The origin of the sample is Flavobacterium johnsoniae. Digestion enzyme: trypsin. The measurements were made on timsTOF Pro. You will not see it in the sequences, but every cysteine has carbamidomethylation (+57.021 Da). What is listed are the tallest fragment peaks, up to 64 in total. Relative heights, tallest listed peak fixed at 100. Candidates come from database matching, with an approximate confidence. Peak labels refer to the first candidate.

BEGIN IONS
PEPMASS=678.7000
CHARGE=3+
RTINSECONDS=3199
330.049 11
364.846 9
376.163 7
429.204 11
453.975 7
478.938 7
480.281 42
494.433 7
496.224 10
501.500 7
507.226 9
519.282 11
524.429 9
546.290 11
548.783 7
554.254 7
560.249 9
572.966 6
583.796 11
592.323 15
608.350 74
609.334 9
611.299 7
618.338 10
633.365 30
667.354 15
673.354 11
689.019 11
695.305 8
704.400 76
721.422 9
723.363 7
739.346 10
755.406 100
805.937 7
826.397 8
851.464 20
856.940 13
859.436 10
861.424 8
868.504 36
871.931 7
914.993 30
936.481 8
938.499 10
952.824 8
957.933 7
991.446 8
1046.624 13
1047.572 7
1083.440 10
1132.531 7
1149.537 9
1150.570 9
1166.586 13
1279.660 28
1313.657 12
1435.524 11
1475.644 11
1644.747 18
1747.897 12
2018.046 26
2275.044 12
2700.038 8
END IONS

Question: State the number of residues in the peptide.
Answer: 17 residues in total.

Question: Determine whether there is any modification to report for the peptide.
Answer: No modification to report.

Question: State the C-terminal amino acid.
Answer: That is lysine (K).

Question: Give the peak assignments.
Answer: y6 (755.406), b6 (704.400), y5 (608.350), y4 (480.281), y7 (868.504), b5 (633.365), b11 (1279.660), b7 (851.464), b10 (1166.586), y11-NH3 (1313.657), b10++ (583.796), b8 (938.499), b14++ (859.436), b10-NH3 (1149.537), y14-NH3++ (805.937), y9++ (548.783)

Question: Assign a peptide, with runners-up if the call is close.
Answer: KYDLLAFSNNLFQYGIK
Match probability: 0.99

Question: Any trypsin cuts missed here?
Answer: Number missed: 1, directly after K1.

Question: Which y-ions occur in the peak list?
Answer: y4, y5, y6, y7 and y9.